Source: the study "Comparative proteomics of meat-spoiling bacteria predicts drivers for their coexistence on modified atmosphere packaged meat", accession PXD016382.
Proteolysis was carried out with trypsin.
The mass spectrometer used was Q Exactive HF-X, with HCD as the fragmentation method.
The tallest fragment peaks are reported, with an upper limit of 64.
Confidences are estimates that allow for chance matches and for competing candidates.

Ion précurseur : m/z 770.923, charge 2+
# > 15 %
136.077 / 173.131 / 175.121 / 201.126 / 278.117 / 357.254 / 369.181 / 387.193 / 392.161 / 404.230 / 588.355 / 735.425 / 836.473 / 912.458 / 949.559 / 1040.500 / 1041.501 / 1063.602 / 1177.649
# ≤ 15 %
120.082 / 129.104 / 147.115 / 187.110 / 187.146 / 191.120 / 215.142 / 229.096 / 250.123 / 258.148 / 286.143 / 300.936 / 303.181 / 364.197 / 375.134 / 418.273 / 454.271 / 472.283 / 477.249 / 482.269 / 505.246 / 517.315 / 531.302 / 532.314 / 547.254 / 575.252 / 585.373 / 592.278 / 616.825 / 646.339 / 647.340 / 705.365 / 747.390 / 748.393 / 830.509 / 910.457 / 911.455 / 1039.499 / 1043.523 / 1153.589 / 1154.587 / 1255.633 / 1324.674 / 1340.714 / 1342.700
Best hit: SIYNNITFALTQR (high)
Formula: C69H109N19O21; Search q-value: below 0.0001; Measured neutral mass: 1539.831 Da; Stretches of unproven order: S1-I2
Identified fragments: 836.473 is y7, 173.131 is a2, 136.077 is immonium Y, 735.425 is y6, 201.126 is b2, 588.355 is y5, 949.559 is y8, 404.230 is y3, 278.117 is int. YN, 1063.602 is y9, 392.161 is int. YNN, 1177.649 is y10, 175.121 is y1, 517.315 is y4, 1340.714 is y11, 187.146 is int. IT-28, 575.252 is b5-17, 120.082 is immonium F, 215.142 is int. IT, 592.278 is b5, 229.096 is int. NN, 303.181 is y2, 505.246 is int. IYNN, 705.365 is b6, 250.123 is int. YN-28